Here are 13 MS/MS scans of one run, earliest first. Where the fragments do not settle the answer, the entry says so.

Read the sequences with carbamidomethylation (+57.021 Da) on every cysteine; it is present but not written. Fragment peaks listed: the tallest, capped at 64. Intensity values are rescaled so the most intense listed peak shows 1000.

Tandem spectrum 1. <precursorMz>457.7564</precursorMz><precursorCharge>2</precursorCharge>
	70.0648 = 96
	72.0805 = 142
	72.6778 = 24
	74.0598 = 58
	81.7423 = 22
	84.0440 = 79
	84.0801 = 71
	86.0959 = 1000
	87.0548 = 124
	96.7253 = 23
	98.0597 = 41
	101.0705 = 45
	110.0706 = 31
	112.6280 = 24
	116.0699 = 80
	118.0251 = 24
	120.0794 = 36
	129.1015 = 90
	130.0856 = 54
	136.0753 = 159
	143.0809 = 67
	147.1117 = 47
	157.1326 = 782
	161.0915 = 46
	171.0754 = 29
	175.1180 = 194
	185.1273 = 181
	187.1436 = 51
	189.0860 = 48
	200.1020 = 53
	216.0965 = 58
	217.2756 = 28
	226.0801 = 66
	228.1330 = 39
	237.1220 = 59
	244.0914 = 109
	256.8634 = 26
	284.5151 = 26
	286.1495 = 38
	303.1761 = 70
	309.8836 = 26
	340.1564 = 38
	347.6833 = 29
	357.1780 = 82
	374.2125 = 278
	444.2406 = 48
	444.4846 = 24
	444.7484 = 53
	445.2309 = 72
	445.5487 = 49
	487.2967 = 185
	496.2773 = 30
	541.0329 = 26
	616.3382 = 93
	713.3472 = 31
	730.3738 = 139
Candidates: {"ALNEIAQR": "99%"}
Modifications: none
Theoretical neutral mass: 913.4981 Da
Order not fixed by the main ion series: A1-L2
Peak labels:
84.04 immonium E-H2O
86.10 immonium L/I
87.05 immonium N
101.07 immonium Q
157.13 a2
175.12 y1
185.13 b2
200.10 internal-AQ
216.10 internal-NE-CO
226.08 internal-NE-H2O
228.13 internal-LN
244.09 internal-NE
286.15 y2-NH3
303.18 y2
357.18 y6-NH3(2+)
374.21 y3
487.30 y4
616.34 y5
713.35 y6-NH3
730.37 y6

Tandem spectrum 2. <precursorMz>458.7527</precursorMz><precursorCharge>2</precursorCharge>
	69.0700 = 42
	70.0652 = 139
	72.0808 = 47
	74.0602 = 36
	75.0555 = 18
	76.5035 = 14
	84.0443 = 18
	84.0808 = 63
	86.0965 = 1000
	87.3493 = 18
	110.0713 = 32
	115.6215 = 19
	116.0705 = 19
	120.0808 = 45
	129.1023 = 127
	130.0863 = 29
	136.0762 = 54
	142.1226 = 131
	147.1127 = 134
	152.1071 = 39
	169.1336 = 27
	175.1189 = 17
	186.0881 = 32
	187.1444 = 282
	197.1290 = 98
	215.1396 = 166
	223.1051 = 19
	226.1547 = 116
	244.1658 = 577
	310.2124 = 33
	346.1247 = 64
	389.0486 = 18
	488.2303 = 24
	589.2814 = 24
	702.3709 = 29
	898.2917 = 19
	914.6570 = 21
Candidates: {"ITLTEDPK": "95%"}
Modifications: none
Theoretical neutral mass: 915.4913 Da
Order not fixed by the main ion series: I1-T2, E5-D6
Peak labels:
70.07 immonium P
74.06 immonium T
84.04 immonium E-H2O
84.08 immonium K-NH3
86.10 immonium L/I
129.10 y1-H2O
130.09 y1-NH3
147.11 y1
187.14 a2
197.13 b2-H2O
215.14 b2
226.15 y2-H2O
244.17 y2
310.21 b3-H2O
346.12 internal-TED
488.23 y4
589.28 y5
702.37 y6

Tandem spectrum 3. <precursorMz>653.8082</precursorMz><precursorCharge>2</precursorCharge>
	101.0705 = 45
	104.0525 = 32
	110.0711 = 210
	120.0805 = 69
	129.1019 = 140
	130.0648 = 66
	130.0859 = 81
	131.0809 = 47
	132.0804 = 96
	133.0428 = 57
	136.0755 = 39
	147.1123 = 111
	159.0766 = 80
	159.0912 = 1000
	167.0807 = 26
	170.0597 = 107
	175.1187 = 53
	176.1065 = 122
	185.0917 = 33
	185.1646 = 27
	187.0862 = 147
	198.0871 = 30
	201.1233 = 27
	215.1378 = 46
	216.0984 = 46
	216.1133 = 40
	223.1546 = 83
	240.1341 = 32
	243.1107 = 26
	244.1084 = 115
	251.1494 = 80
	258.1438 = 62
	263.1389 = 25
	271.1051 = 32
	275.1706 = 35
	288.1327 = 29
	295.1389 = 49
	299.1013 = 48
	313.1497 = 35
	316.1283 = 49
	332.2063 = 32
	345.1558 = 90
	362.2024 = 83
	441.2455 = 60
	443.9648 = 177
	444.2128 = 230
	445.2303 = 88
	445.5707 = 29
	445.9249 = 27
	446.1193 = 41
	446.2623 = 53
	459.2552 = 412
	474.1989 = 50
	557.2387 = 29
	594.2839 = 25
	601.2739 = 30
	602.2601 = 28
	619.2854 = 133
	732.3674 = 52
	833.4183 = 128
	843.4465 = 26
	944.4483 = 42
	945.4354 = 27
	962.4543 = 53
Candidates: {"TGWETLCPSQK": "99%"}
Modifications: only the fixed ones
Theoretical neutral mass: 1305.6023 Da
Order not fixed by the main ion series: T1-G2
Peak labels:
101.07 immonium Q
129.10 y1-H2O
130.09 y1-NH3
131.08 a2
133.04 immonium C(cam)
147.11 y1
159.08 b2
159.09 immonium W
167.08 internal-PS-H2O
185.09 internal-PS
198.09 internal-SQ-H2O
215.14 internal-TL
216.10 internal-SQ
216.11 internal-GW-CO
244.11 internal-GW
258.14 y2-NH3
275.17 y2
288.13 internal-WE-CO
295.14 internal-PSQ-H2O
313.15 internal-PSQ
316.13 internal-WE
345.16 b3
362.20 y3
441.25 y4-H2O
459.26 y4
474.20 b4
557.24 b5-H2O
594.28 y10-H2O(2+)
601.27 y5-H2O
602.26 y5-NH3
619.29 y5
732.37 y6
833.42 y7
944.45 y8-H2O
945.44 y8-NH3
962.45 y8

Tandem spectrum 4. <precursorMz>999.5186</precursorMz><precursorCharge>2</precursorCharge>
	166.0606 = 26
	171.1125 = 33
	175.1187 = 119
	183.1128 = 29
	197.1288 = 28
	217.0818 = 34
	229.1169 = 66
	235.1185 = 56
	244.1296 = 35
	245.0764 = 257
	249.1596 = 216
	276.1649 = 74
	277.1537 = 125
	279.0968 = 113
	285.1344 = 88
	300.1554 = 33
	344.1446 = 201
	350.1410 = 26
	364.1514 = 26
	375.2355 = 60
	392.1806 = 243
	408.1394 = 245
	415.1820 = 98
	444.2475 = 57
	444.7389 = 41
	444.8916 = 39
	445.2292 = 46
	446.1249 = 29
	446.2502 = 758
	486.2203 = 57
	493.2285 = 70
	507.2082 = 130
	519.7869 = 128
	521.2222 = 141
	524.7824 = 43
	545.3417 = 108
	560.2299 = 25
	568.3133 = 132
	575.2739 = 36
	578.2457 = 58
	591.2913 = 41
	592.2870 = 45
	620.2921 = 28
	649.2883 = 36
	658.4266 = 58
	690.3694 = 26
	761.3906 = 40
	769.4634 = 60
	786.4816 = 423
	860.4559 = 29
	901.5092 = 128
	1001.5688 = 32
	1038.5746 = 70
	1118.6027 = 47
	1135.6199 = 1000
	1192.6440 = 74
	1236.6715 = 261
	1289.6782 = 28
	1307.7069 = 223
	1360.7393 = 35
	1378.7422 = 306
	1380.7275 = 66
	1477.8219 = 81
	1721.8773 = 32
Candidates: {"IYDEVAATPHDQLGLVTR": "70%", "LYDEVAATPHDQLGLVTR": "30%"}
Peak labels (first sequence):
171.11 internal-VA
175.12 y1
217.08 internal-DE-CO
229.12 internal-EV
235.12 internal-PH
244.13 internal-AAT
245.08 internal-DE
249.16 a2
276.16 y2
277.15 b2
279.10 internal-YD
300.16 internal-EVA
344.14 internal-DEV
375.24 y3
392.18 b3
408.14 internal-YDE
415.18 internal-DEVA
493.23 a4
507.21 internal-YDEV
519.79 y9(2+)
521.22 b4
545.34 y5
568.31 y10(2+)
591.29 internal-PHDQL
620.29 b5
658.43 y6
769.46 y7-NH3
786.48 y7
901.51 y8
1038.57 y9
1118.60 y10-NH3
1135.62 y10
1236.67 y11
1307.71 y12
1360.74 y13-H2O
1378.74 y13
1477.82 y14
1721.88 y16

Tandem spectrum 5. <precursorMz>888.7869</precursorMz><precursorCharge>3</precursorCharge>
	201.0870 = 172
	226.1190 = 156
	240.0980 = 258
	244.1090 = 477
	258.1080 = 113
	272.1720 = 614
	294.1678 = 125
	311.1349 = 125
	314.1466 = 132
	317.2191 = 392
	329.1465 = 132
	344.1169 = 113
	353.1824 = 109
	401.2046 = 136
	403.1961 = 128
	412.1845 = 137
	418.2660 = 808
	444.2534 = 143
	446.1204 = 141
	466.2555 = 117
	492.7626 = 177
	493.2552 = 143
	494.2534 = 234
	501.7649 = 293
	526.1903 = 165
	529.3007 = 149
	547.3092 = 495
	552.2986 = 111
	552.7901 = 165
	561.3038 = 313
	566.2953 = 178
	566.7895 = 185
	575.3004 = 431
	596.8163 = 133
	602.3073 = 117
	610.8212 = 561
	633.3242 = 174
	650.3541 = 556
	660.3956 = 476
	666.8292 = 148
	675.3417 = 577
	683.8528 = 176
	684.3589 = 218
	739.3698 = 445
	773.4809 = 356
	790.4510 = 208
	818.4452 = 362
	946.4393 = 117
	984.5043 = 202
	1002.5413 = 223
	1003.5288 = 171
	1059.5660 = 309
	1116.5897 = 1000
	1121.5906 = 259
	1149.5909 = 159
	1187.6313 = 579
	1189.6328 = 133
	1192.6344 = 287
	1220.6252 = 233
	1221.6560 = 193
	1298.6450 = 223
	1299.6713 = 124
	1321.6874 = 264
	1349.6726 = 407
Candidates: {"WGIHRPAPSFAEQAGGNDLLETGIK": "98%"}
Modifications: none
Theoretical neutral mass: 2663.3456 Da
Order not fixed by the main ion series: W1-G2, I3-H4, P6-A7, P8-S9, G16-D18, G23-K25
Peak labels:
201.09 internal-AE
240.10 internal-EQ-H2O
244.11 b2
258.11 internal-EQ
294.17 internal-HR
311.13 internal-AEQ-H2O
314.15 internal-QAGG
317.22 y3
329.15 internal-AEQ
353.18 internal-PAPS
401.20 b7-NH3(2+)
403.20 internal-APSF
418.27 y4
466.26 a4
492.76 b9-H2O(2+)
493.26 b9-NH3(2+)
494.25 b4
501.76 b9(2+)
529.30 y5-H2O
547.31 y5
566.30 b10-H2O(2+)
566.79 b10-NH3(2+)
575.30 b10(2+)
602.31 b11-NH3(2+)
610.82 b11(2+)
633.32 b5-NH3
650.35 b5
660.40 y6
666.83 b12-NH3(2+)
675.34 b12(2+)
739.37 b13(2+)
773.48 y7
790.45 a7
818.45 b7
946.44 b18(2+)
984.50 b9-H2O
1002.54 b9
1059.57 y10
1116.59 y11
1149.59 b10
1187.63 y12
1192.63 a11
1220.63 b11
1298.65 y13-NH3
1321.69 a12
1349.67 b12

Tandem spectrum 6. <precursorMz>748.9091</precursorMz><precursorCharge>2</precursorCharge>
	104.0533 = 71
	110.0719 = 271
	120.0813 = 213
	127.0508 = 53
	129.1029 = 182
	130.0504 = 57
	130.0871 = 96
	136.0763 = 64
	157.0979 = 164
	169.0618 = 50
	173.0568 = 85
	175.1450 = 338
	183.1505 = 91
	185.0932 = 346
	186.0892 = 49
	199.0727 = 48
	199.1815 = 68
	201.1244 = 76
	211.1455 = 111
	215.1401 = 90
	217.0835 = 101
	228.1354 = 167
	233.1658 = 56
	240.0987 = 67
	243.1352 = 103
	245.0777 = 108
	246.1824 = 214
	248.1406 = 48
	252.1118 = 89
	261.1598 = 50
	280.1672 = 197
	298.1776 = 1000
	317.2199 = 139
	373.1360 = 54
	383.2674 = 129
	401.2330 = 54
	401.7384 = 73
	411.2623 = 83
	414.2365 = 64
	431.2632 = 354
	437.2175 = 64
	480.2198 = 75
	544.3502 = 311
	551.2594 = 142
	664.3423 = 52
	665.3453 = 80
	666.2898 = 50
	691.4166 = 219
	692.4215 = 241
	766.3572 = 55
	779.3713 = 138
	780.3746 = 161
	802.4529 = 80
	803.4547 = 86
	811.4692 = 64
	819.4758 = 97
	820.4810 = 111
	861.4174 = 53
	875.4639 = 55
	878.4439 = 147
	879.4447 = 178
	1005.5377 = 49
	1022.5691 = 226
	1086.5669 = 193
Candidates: {"SPLIPNGPLM[Oxidation]VTNK": "90%"}
Modifications: oxidation on M10
Theoretical neutral mass: 1495.8069 Da
Order not fixed by the main ion series: S1-P2, P5-N6, G7-T12, N13-K14
Peak labels:
104.05 immonium M
129.10 y1-H2O
130.09 y1-NH3
157.10 a2
185.09 b2
261.16 y2
280.17 b3-H2O
298.18 b3
383.27 a4
411.26 b4
811.47 y8-CH4SO
875.46 y8
1022.57 y10-CH4SO
1086.57 y10

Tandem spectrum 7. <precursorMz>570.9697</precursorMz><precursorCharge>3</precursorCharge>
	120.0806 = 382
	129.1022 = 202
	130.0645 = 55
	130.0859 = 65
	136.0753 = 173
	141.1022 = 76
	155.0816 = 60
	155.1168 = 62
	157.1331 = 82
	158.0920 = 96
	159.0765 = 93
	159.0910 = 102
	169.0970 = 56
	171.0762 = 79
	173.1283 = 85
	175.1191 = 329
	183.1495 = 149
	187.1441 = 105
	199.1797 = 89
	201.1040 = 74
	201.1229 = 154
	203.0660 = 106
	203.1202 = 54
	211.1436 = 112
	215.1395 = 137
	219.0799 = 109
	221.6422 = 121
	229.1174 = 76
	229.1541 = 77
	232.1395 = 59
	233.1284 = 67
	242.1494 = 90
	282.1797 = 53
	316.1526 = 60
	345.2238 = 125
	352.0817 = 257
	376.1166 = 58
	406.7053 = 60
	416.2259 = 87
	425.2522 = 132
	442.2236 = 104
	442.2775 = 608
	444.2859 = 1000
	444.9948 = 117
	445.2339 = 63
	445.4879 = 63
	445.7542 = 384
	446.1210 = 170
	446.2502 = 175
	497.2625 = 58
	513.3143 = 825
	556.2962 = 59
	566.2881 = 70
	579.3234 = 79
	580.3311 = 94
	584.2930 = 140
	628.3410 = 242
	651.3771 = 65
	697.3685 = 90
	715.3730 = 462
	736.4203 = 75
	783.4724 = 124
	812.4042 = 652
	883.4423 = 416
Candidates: {"RPGWSLDALSDAPLGR": "99%"}
Modifications: none
Theoretical neutral mass: 1709.8849 Da
Order not fixed by the main ion series: R1-W4, L6-D7
Peak labels:
141.10 internal-AP-CO
155.08 internal-PG
158.09 y1-NH3
159.09 immonium W
169.10 internal-AP
173.13 internal-SL-CO
175.12 y1
183.15 internal-PL-CO
201.12 internal-SL
203.07 internal-SD
211.14 internal-PL
221.64 y4(2+)
229.12 internal-LD
232.14 y2
282.18 internal-APL
316.15 internal-SLD
345.22 y3
406.71 b7(2+)
425.25 y4-NH3
442.22 b8(2+)
442.28 y4
497.26 b4
513.31 y5
556.30 a5
566.29 b5-H2O
584.29 b5
628.34 y6
715.37 y7
812.40 b7
883.44 b8

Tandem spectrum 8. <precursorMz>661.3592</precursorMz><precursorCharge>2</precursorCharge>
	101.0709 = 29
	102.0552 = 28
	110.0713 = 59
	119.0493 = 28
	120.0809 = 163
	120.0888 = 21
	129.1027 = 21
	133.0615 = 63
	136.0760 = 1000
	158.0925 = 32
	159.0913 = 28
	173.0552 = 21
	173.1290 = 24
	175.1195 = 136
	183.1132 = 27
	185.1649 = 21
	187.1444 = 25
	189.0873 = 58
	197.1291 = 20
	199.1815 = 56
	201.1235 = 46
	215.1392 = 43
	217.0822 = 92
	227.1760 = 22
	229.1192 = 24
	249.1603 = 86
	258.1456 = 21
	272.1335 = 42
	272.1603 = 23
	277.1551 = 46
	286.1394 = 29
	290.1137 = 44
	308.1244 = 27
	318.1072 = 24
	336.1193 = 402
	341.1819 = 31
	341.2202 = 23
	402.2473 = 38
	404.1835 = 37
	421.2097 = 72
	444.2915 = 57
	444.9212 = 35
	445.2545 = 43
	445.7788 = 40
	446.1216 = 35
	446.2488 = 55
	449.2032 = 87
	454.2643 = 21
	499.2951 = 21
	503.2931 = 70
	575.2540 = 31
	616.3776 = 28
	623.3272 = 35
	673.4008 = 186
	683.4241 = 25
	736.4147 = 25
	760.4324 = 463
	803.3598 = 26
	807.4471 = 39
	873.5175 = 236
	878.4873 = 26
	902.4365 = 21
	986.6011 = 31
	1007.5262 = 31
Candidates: {"GDYLISGITLNR": "99%"}
Modifications: none
Theoretical neutral mass: 1320.7038 Da
Order not fixed by the main ion series: G1-D2, L10-N11
Peak labels:
136.08 immonium Y
158.09 y1-NH3
173.06 b2
173.13 internal-IS-CO
175.12 y1
183.11 internal-IS-H2O
187.14 internal-IT-CO
197.13 internal-IT-H2O
199.18 internal-LI-CO
201.12 internal-IS
215.14 internal-IT
227.18 internal-LI
249.16 internal-YL-CO
258.15 internal-ISG
272.13 y2-NH3
272.16 internal-GIT
277.16 internal-YL
308.12 a3
318.11 b3-H2O
336.12 b3
402.25 y3
421.21 a4
449.20 b4
503.29 y4
616.38 y5
673.40 y6
760.43 y7
873.52 y8
986.60 y9

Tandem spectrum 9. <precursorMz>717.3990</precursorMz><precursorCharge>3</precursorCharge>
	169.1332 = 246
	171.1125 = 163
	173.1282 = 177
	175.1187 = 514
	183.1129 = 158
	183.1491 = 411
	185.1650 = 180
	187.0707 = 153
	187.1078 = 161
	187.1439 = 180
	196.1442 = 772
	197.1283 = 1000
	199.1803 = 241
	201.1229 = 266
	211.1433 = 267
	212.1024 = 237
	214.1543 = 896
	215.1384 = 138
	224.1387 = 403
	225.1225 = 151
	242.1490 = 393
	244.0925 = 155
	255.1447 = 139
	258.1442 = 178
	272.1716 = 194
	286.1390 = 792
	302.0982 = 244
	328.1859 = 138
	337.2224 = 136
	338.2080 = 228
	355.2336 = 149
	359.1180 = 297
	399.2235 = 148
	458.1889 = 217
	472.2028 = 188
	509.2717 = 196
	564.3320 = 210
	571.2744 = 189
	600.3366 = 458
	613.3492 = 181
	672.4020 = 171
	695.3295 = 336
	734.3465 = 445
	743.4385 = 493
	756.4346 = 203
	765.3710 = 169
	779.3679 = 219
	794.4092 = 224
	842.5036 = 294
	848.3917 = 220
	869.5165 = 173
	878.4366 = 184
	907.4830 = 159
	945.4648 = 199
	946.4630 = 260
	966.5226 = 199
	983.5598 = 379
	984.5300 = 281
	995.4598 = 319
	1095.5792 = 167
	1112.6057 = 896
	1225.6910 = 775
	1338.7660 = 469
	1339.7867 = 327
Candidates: {"QLLGDADVLIENLRPGGLEK": "90%"}
Modifications: none
Theoretical neutral mass: 2149.1743 Da
Order not fixed by the main ion series: Q1-L2, G4-V8, P15-K20
Peak labels:
212.10 internal-PGG
214.15 a2
224.14 b2-H2O
225.12 b2-NH3
242.15 b2
244.09 internal-GDA
258.14 y2-H2O
286.14 internal-LGD
302.10 internal-DAD
328.19 internal-DVL
337.22 b3-H2O
338.21 b3-NH3
355.23 b3
359.12 internal-GDAD
399.22 internal-LLGD
509.27 b5-H2O
600.34 y6
613.35 y11(2+)
695.33 b7-H2O
756.43 y7
794.41 b8-H2O
869.52 y8
907.48 b9-H2O
966.52 y9-NH3
983.56 y9
1095.58 y10-NH3
1112.61 y10
1225.69 y11
1338.77 y12

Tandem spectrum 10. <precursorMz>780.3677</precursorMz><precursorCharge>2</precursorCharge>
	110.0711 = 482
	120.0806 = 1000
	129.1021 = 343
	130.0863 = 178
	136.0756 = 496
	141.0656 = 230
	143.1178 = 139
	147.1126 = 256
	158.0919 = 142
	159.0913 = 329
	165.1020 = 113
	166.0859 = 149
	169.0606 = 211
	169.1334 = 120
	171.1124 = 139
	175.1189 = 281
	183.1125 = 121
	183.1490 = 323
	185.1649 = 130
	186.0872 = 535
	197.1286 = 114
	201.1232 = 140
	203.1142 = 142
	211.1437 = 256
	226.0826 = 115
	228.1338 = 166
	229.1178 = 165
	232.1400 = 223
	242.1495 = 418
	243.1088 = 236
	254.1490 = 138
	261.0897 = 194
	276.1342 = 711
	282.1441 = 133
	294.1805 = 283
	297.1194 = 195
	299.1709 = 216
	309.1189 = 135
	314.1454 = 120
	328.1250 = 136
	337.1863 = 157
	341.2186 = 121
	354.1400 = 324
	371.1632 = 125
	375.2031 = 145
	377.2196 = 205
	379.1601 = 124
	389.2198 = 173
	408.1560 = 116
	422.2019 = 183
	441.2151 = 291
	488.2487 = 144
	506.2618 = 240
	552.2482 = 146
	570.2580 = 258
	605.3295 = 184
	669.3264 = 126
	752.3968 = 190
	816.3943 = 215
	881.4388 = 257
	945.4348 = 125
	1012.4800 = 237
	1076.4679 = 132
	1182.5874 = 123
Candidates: {"ANQGLMEFVEM[Oxidation]FK": "99%"}
Modifications: oxidation on M11
Theoretical neutral mass: 1558.7160 Da
Order not fixed by the main ion series: A1-N2
Peak labels:
120.08 immonium F
129.10 y1-H2O
130.09 y1-NH3
147.11 y1
158.09 a2
169.06 b2-NH3
186.09 b2
294.18 y2
297.12 b3-NH3
299.17 internal-QGL
314.15 b3
354.14 b4-NH3
371.16 b4
377.22 y3-CH4SO
408.16 internal-MEF
441.22 y3
506.26 y4-CH4SO
552.25 y4-H2O
570.26 y4
605.33 y5-CH4SO
669.33 y5
752.40 y6-CH4SO
816.39 y6
881.44 y7-CH4SO
945.43 y7
1012.48 y8-CH4SO
1076.47 y8
1182.59 y10-CH4SO

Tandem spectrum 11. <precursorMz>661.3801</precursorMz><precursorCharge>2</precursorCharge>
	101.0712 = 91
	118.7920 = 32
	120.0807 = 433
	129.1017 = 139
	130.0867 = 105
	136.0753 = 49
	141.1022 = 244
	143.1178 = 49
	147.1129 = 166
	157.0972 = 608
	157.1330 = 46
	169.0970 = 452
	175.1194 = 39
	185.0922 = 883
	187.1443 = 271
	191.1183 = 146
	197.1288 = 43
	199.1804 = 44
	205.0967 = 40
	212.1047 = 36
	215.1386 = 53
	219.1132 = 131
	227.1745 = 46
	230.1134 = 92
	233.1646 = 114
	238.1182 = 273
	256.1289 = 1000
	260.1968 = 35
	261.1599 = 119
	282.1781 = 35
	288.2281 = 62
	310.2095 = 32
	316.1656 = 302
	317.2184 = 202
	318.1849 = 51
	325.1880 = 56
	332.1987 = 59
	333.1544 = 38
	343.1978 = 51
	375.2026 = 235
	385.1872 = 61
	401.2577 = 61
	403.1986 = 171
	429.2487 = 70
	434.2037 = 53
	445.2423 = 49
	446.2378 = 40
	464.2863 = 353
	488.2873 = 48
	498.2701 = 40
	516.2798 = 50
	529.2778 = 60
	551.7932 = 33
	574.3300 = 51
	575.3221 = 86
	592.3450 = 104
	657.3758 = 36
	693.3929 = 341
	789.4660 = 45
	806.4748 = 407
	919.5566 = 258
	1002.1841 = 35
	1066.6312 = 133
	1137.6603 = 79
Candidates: {"SPAFLLTQFGLK": "99%"}
Modifications: none
Theoretical neutral mass: 1320.7442 Da
Order not fixed by the main ion series: S1-P2
Peak labels:
101.07 immonium Q
120.08 immonium F
129.10 y1-H2O
130.09 y1-NH3
141.10 internal-PA-CO
147.11 y1
157.10 a2
169.10 internal-PA
185.09 b2
187.14 internal-LT-CO
191.12 internal-AF-CO
197.13 internal-LT-H2O
199.18 internal-LL-CO
205.10 internal-FG
212.10 internal-TQ-H2O
215.14 internal-LT
219.11 internal-AF
227.17 internal-LL
230.11 internal-TQ
233.16 internal-FL-CO
238.12 b3-H2O
256.13 b3
260.20 y2
261.16 internal-FL
316.17 internal-PAF
317.22 y3
325.19 internal-LTQ-H2O
332.20 internal-AFL
333.15 internal-QFG
343.20 internal-LTQ
375.20 a4
385.19 b4-H2O
403.20 b4
429.25 internal-PAFL
434.20 internal-TQFG
446.24 internal-QFGL
464.29 y4
488.29 a5
498.27 b5-H2O
516.28 b5
575.32 y5-NH3
592.35 y5
693.39 y6
806.47 y7
919.56 y8
1066.63 y9
1137.66 y10

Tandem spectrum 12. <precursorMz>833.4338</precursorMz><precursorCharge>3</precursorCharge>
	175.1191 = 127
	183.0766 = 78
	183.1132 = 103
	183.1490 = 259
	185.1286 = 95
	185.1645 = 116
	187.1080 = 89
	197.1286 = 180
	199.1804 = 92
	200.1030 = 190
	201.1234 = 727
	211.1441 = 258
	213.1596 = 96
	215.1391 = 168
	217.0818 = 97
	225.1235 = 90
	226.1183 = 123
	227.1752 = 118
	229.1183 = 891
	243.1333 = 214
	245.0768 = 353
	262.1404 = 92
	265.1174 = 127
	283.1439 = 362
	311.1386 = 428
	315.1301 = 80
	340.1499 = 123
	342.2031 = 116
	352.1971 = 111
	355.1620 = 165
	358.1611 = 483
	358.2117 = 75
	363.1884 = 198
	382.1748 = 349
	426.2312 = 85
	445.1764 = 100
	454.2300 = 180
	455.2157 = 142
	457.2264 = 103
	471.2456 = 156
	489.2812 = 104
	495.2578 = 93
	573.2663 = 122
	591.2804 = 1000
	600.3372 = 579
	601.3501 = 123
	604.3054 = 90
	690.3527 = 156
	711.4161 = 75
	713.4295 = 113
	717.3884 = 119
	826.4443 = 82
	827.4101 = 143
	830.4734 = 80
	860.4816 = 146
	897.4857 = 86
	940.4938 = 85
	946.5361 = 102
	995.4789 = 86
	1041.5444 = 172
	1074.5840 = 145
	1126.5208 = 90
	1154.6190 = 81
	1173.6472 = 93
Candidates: {"VELDELLAQADFITLHVPMTDK": "99%"}
Modifications: none
Theoretical neutral mass: 2497.2774 Da
Order not fixed by the main ion series: V1-E2, E5-F12, P18-M19, D21-K22
Peak labels:
201.12 a2
229.12 b2
262.14 y2
315.13 internal-QAD
340.15 internal-ELD-H2O
342.20 b3
352.20 internal-TLH
358.16 internal-ELD
363.19 y3
445.18 internal-PMTD
457.23 b4
471.25 internal-LDEL
573.27 y5-H2O
591.28 y5
690.35 y6
827.41 y7
940.49 y8
1041.54 y9
1154.62 y10

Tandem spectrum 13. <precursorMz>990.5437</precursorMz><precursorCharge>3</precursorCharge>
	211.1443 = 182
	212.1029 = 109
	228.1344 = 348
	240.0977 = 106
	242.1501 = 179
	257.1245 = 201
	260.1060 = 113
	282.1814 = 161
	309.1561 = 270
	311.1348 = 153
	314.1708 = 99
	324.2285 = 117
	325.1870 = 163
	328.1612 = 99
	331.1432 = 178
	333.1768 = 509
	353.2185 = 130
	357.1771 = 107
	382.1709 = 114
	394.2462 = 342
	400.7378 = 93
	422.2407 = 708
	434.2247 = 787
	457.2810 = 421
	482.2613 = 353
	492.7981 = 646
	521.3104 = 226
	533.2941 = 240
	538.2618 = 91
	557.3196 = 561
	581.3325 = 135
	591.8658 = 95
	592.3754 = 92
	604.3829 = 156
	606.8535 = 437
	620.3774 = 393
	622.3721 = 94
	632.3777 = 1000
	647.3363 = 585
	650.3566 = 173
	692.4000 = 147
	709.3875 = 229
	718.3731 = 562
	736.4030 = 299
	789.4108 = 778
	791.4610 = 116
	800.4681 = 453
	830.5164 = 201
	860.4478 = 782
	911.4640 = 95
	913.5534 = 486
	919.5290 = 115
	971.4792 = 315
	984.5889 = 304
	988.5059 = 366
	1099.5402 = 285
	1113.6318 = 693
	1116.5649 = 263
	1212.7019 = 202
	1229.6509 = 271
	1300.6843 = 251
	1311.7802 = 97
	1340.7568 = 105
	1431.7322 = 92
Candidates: {"VVPPNIPIPALAEVQMALQQAAANVTGEK": "99%"}
Modifications: none
Theoretical neutral mass: 2968.6056 Da
Order not fixed by the main ion series: V1-I6, P7-I8, P9-Q15, G27-K29
Peak labels:
257.12 internal-AAN
282.18 internal-IPA
309.16 internal-PPN
314.17 internal-LAE
324.23 internal-IPI
325.19 internal-PNI
328.16 internal-QQA
331.14 internal-QMA
333.18 y3
353.22 internal-PALA
357.18 internal-EVQ
422.24 internal-PPNI
434.22 y4
482.26 internal-PALAE
533.29 y5
581.33 internal-PALAEV
620.38 b6
632.38 internal-PPNIPI
647.34 y6
718.37 y7
789.41 y8
830.52 b8
860.45 y9
971.48 y10-NH3
988.51 y10
1099.54 y11-NH3
1116.56 y11
1229.65 y12
1300.68 y13
1431.73 y14

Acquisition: Protease: trypsin. Setup: Q Exactive, HCD.